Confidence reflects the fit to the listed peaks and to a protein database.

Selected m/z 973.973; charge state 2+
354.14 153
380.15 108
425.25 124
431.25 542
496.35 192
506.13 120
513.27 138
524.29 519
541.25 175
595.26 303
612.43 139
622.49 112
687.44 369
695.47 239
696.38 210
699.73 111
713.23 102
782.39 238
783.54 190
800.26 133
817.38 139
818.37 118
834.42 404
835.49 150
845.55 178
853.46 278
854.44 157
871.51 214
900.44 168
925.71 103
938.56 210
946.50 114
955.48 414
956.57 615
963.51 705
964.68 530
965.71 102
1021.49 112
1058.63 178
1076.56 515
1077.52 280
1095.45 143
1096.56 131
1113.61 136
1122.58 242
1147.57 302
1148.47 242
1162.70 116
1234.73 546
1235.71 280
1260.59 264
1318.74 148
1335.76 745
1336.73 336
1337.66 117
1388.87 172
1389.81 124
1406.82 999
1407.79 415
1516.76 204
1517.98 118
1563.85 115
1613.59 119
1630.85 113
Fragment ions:
* 431.25 = y4
* 687.44 = y6
* 834.42 = y7
* 963.51 = y8
* 1076.56 = y9
* 1147.57 = y10
* 1234.73 = y11
* 1335.76 = y12
* 1406.82 = y13
* 938.56 = y19++
* 541.25 = b7
* 612.43 = b8
* 713.23 = b9
* 800.26 = b10
* 871.51 = b11
* 1113.61 = b13
* 1260.59 = b14
* 1516.76 = b16
* 1630.85 = b17
* 817.38 = y7-NH3
* 946.50 = y8-NH3
* 1058.63 = y9-H2O
* 1318.74 = y12-NH3
* 425.25 = b6-NH3
* 524.29 = b7-NH3
* 595.26 = b8-NH3
* 695.47 = b9-H2O
* 853.46 = b11-H2O
* 513.27 = a7
* 1388.87 = b15 or y13-H2O
* 835.49 = y7 13C
* 964.68 = y8 13C
* 1077.52 = y9 13C
* 1148.47 = y10 13C
* 1235.71 = y11 13C
* 1336.73 = y12 13C
* 1407.79 = y13 13C
Matches:
1) AANAGGVATSALEM[Oxidation]QQNAAR: 99%
Mods: oxidation on M14; Bond coverage: 11 of 19; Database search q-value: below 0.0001; Order taken from the database: A2-V7, A18-R20

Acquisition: The sample originates from Cutibacterium granulosum DSM 20700. The proteins were cleaved with trypsin. Acquisition details: instrument Orbitrap Fusion Lumos, fragmentation CID. The fragment scans are low resolution (about ±0.5 m/z).